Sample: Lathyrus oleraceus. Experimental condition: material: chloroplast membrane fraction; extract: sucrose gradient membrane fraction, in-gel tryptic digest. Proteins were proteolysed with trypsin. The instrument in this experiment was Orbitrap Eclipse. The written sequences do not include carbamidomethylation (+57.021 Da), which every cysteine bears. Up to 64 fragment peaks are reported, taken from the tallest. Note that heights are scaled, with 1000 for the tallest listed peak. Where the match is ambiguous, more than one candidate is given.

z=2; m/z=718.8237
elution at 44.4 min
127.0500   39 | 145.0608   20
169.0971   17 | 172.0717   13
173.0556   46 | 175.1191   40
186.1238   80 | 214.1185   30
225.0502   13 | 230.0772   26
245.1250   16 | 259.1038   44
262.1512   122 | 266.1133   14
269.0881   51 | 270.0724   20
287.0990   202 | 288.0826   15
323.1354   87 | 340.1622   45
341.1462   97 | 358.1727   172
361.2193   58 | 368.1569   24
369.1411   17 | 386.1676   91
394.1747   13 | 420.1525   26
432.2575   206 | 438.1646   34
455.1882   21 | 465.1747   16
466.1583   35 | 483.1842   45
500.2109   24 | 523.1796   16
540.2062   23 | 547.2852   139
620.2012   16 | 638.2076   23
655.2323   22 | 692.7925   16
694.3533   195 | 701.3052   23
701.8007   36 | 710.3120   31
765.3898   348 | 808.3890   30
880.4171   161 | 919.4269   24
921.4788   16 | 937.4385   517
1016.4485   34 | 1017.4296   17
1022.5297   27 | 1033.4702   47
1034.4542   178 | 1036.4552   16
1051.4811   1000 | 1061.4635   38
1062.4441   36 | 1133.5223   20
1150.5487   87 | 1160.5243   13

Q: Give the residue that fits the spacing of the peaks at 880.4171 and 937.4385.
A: A difference of 57.0214 is observed; it matches glycine (G), residue mass 57.0215.

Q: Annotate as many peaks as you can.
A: 145.0608 (a2); 172.0717 (int(NG)); 173.0556 (b2); 175.1191 (y1); 186.1238 (int(NV-CO)); 214.1185 (int(NV)); 230.0772 (int(DN)); 245.1250 (y2-NH3); 259.1038 (a3); 262.1512 (y2); 269.0881 (b3-H2O); 270.0724 (b3-NH3); 287.0990 (b3); 358.1727 (a4); 361.2193 (y3); 368.1569 (b4-H2O); 369.1411 (b4-NH3); 386.1676 (b4); 432.2575 (y4); 483.1842 (b5-NH3); 500.2109 (b5); 540.2062 (b6-NH3); 547.2852 (y5); 655.2323 (b7-NH3); 694.3533 (y6); 710.3120 (parent-NH3 2+); 765.3898 (y7); 880.4171 (y8); 919.4269 (y9-H2O); 937.4385 (y9); 1033.4702 (y10-H2O); 1034.4542 (y10-NH3); 1051.4811 (y10); 1133.5223 (y11-NH3); 1150.5487 (y11)

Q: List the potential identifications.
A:
1. GDNVNGDAFDAVSR - 99%

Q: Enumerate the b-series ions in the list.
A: b2, b3, b4 and b5.

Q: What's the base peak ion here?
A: m/z: 1051.4811 | Ion: y10 | Description: the last 10 residues (NGDAFDAVSR), charge 1+

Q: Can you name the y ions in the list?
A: y1, y2, y3, y4, y5, y6, y7, y8, y9, y10 and y11.